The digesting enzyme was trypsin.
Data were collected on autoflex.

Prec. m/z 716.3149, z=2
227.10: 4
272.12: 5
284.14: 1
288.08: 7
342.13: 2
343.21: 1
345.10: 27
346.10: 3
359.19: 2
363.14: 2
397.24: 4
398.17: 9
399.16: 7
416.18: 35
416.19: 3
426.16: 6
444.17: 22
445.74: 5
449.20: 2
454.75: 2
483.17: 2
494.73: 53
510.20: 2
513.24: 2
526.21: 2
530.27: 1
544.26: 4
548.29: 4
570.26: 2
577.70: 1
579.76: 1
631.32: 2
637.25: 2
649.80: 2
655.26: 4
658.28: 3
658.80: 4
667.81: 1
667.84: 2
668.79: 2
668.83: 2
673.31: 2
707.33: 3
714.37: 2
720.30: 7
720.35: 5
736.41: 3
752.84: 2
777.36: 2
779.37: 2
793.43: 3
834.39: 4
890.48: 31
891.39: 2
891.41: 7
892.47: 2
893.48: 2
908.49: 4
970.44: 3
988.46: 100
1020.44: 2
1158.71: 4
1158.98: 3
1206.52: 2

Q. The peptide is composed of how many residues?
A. 15 residues long.

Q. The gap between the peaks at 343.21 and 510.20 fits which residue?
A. The two peaks differ by 166.99; this matches serine (S) with phosphorylation, residue mass 167.00.

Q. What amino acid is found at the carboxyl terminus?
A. Arginine (R)

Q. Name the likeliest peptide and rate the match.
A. DGDGVPGGGPLS(+79.97)PAR - near certain

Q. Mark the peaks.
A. 272.12 = int DGV, 288.08 = b3, 343.21 = y3, 345.10 = b4, 416.18 = a5, 426.16 = b5-18, 444.17 = b5, 445.74 = y10-98(2+), 494.73 = y10(2+), 510.20 = y4, 544.26 = y11(2+), 637.25 = b8-18, 649.80 = y14-18(2+), 655.26 = b8, 658.80 = y14(2+), 720.35 = y6, 736.41 = y8-98, 777.36 = y7, 793.43 = y9-98, 834.39 = y8, 890.48 = y10-98, 891.41 = y9, 970.44 = y10-18, 988.46 = y10